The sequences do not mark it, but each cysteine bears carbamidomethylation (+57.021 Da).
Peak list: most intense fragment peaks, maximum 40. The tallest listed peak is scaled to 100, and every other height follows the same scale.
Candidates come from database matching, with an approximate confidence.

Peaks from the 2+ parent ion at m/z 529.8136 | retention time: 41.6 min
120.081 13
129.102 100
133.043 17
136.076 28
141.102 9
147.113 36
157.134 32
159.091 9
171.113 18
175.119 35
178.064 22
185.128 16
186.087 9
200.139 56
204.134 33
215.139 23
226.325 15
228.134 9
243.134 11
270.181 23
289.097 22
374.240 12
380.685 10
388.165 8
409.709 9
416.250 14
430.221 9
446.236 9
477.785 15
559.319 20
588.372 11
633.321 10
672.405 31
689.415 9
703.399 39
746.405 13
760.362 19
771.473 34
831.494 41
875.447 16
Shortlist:
1. NLKDTLGLGK [85%]
2. NLKDTLGIGK [15%]
The I/L forms fit the peaks equally well.
PTMs: none
Backbone bonds with an ion: 6 of 9
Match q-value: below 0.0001
Neutral mass: 1057.613 Da
Residues the ladder does not order: N1-L2, T5-L6, G7-L8
Assigned peaks, assuming the first: 129.10 [y1-H2O], 147.11 [y1], 200.14 [a2], 204.13 [y2], 228.13 [b2], 374.24 [y4], 416.25 [y8 2+], 588.37 [y6], 703.40 [y7], 831.49 [y8]

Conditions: Source species: Rattus norvegicus. The sample: strain: Brown Norway; material: visual cortex. Enzyme: trypsin. Recorded on Orbitrap Exploris 480.